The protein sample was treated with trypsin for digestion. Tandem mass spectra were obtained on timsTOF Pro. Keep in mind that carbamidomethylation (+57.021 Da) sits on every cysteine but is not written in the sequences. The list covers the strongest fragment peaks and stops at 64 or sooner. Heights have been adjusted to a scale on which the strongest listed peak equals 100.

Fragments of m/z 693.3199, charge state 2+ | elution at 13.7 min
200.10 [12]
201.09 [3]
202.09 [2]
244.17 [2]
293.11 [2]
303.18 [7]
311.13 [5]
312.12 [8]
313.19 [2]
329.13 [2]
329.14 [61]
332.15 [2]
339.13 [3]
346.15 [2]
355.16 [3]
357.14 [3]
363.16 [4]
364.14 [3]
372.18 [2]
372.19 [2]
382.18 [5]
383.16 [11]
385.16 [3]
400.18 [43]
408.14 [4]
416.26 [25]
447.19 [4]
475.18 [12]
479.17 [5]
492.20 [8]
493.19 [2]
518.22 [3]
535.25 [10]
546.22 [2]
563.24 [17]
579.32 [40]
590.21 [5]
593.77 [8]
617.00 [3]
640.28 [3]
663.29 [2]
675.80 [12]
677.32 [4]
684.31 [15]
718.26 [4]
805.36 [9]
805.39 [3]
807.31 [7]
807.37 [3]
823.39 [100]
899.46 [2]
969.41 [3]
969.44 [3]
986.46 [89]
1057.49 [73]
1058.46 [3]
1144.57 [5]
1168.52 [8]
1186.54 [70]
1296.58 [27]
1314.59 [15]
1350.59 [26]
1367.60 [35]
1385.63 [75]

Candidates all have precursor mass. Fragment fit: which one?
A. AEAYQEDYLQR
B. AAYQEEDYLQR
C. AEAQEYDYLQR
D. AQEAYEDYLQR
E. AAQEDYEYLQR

Option D, AQEAYEDYLQR. The b and y ions that match come to 8 for A, 7 for B, 8 for C, 14 for D and 7 for E.

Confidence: secure, 99%
Fragment assignments:
mz,ion
200.10,b2+
303.18,y2+
311.13,b3-H2O+
312.12,b3-NH3+
329.14,b3+
383.16,b4-NH3+
400.18,b4+
408.14,int YED
416.26,y3+
535.25,a5+
546.22,b5-NH3+
563.24,b5+
579.32,y4+
593.77,y9++
677.32,y5-NH3+
684.31,p-H2O++
805.39,y6-H2O+
807.31,b7+
823.39,y6+
969.44,y7-NH3+
986.46,y7+
1057.49,y8+
1168.52,y9-H2O+
1186.54,y9+
1296.58,y10-H2O+
1314.59,y10+
1385.63,p+